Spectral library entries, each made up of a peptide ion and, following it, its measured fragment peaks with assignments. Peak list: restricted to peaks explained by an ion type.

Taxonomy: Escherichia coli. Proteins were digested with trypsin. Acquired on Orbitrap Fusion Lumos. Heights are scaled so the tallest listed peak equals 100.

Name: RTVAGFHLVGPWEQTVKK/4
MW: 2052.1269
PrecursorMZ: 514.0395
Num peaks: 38
159.0917 18 immonium W
251.1504 5 internal-HL
257.1971 4 y2-H2O
275.2079 15 y2
293.1897 5 y5-H2O²⁺
293.6816 5 y5-NH3²⁺
341.1602 5 internal-GPW
357.7109 6 y6-H2O²⁺
374.2759 7 y3
385.2089 92 b7²⁺
441.7508 35 b8²⁺
475.3236 17 y4
485.2828 7 b5
491.2849 21 b9²⁺
508.2822 11 y8²⁺
509.5354 5 parent-H2O⁴⁺
509.7858 9 parent-NH3⁴⁺
519.7952 100 b10²⁺
536.7929 17 y9²⁺
568.3223 6 b11²⁺
585.3730 9 y5-H2O
586.3254 9 y10²⁺
586.3559 20 y5-NH3
603.3820 20 y5
604.3558 10 a6
632.3508 41 b6
642.8644 8 y11²⁺
661.3589 17 b12²⁺
661.8613 18 b12²⁺ 13C
714.4130 11 y6-H2O
725.8839 10 b13²⁺
732.4251 24 y6
769.4084 17 b7
882.4920 8 b8
918.5017 7 y7
981.5638 13 b9
1038.5815 10 b10
1072.5769 7 y9
Confidence: 99%

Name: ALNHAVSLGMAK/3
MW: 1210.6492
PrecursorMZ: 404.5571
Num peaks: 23
129.1022 77 y1-H2O
130.0862 25 y1-NH3
147.1127 64 y1
157.1334 89 a2
185.1283 20 b2
200.1392 22 y2-H2O
201.1232 12 y2-NH3
218.1497 67 y2
258.1447 21 internal-AVS
323.1460 28 internal-NHA
349.1904 17 y3
365.1932 11 internal-LNH
406.2117 100 y4
408.2353 16 a4
436.2303 25 b4
457.2499 29 y9²⁺
479.2721 15 a5
507.2676 38 b5
519.2960 21 y5
606.3295 47 b6
675.3575 21 b7-H2O
705.3972 24 y7
776.4341 32 y8
Confidence: 99%

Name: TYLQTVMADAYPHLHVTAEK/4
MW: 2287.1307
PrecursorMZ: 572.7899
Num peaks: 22
237.1232 74 a2
258.1086 24 internal-ADA
258.1449 15 y2-H2O
265.1182 36 b2
318.1118 25 internal-MAD
389.1486 16 internal-MADA
467.7589 27 y8²⁺
516.2856 88 y9²⁺
589.2969 32 b5-H2O
607.3119 46 b5
633.3353 30 y11²⁺
684.3671 41 y6
688.3649 24 b6-H2O
690.8494 30 y12²⁺
691.3503 35 y12²⁺ 13C
726.3625 42 y13²⁺
726.8700 47 y13²⁺ 13C
791.8883 35 y14²⁺
792.3891 43 y14²⁺ 13C
797.4516 26 y7
1031.5636 100 y9
1194.6256 18 y10
Confidence: 99%

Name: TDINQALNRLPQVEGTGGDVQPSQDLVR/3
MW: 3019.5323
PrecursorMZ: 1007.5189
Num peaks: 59
175.1189 15 y1
217.0818 12 b2
226.1187 22 internal-PQ
228.1343 8 internal-IN
243.1086 7 internal-NQ
274.1874 4 y2
325.1871 12 internal-PQV
330.1662 6 b3
331.1248 5 internal-SQD
387.2715 24 y3
407.7248 4 y7²⁺
428.1781 5 internal-PSQD
444.2095 6 b4
454.2294 8 internal-PQVE
462.7489 5 y8-H2O²⁺
502.2982 6 y4
513.7707 5 b9²⁺
572.2670 4 b5
630.3569 4 y5
643.3047 5 b6
717.3895 6 y6
797.4160 6 y7-NH3
814.4422 100 y7
924.4893 4 y8-H2O
925.4754 12 y8-NH3
942.4990 23 y8
1009.5067 4 b9-NH3
1026.5337 29 b9
1041.5681 30 y9
1076.0597 4 y20²⁺
1076.5640 6 y20²⁺ 13C
1111.6221 25 a10
1122.5890 7 b10-NH3
1133.0811 9 y21²⁺
1139.6165 41 b10
1156.5945 10 y10
1189.6252 8 y22²⁺
1190.1244 17 y22²⁺ 13C
1213.6179 14 y11
1216.6326 5 y23-NH3²⁺
1225.1432 10 y23²⁺
1225.6458 17 y23²⁺ 13C
1270.6384 31 y12
1280.6639 4 y24-NH3²⁺
1289.1714 4 y24²⁺
1336.7362 4 a12
1337.6835 5 y25-NH3²⁺
1346.1914 4 y25²⁺
1346.6931 10 y25²⁺ 13C
1364.7260 8 b12
1371.6838 8 y13
1428.7056 26 y14
1435.8002 6 a13
1463.7963 6 b13
1539.7416 5 y15-H2O
1557.7469 14 y15
1592.8397 6 b14
1593.8391 8 b14 13C
1656.8169 7 y16
Confidence: 99%